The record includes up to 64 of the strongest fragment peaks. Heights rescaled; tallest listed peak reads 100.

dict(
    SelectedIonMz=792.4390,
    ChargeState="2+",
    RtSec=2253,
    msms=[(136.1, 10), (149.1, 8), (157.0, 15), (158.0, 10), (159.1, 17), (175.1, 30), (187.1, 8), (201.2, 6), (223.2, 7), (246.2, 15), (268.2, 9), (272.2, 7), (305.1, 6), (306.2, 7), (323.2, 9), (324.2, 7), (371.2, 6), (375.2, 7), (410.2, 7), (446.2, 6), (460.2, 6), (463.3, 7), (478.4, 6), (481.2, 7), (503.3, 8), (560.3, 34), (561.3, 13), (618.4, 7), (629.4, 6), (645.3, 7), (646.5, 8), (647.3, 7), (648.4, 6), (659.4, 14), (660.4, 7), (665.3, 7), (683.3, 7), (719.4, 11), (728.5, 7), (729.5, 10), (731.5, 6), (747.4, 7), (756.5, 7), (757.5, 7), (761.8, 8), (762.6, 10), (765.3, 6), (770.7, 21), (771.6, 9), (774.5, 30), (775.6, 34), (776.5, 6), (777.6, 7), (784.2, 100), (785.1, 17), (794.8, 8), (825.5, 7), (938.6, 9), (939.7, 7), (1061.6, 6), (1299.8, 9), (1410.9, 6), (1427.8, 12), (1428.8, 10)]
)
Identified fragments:
mz,ion
157.0,y(1)-H2O
175.1,y(1)
268.2,b(2)-NH3
272.2,y(2)-NH3
618.4,a(5)
629.4,b(5)-NH3
646.5,b(5)
825.5,y(7)
938.6,y(8)
939.7,y(8) 13C
1061.6,b(9)
1299.8,y(11)
1410.9,y(12)-NH3
1427.8,y(12)
1428.8,y(12) 13C
Peptide: RKTFILTSNFSNR
Match probability: 99%
Precursor mass error: +3.5 ppm | Protein: Uncharacterized protein (Tb10.26.0630, Q389K6)

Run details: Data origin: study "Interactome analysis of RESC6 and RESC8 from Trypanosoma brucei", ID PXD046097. Sample source (organism): Trypanosoma brucei. The peptides come from proteins digested with trypsin. MS2 spectra: HCD, acquired on Orbitrap Fusion Lumos. MS2 resolution: low (0.5 m/z tolerance).